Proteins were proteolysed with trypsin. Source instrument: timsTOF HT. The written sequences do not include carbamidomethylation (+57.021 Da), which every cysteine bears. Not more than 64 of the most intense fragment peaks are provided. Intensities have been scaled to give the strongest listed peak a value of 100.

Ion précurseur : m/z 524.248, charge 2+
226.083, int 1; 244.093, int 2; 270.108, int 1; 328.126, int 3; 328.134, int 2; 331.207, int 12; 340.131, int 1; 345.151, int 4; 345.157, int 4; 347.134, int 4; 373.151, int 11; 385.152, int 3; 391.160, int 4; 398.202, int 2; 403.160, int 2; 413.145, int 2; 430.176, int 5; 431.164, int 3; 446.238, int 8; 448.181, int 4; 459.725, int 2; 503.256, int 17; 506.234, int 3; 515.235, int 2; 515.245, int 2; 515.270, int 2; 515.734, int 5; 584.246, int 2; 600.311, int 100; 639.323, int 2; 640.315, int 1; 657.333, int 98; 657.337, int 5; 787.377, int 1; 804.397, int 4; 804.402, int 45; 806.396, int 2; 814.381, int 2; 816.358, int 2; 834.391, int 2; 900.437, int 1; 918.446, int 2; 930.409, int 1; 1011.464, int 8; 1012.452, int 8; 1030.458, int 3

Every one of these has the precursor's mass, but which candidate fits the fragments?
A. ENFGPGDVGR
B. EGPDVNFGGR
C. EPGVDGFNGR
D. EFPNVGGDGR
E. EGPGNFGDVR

Answer A: ENFGPGDVGR. Matched b and y ions: 12 for A, 3 for B, 3 for C, 3 for D and 3 for E.

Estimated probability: 99%
Peak assignments: 331.207 y3, 446.238 y4, 503.256 y5, 600.311 y6, 657.333 y7, 804.402 y8, 918.446 y9, 459.725 y9++, 244.093 b2, 391.160 b3, 448.181 b4, 816.358 b8, 639.323 y7-H2O, 640.315 y7-NH3, 787.377 y8-NH3, 900.437 y9-H2O, 226.083 b2-H2O, 373.151 b3-H2O, 430.176 b4-H2O, 431.164 b4-NH3, 584.246 b6-H2O, 515.245 prec-H2O++, 515.734 prec-NH3++, 270.108 PGD internal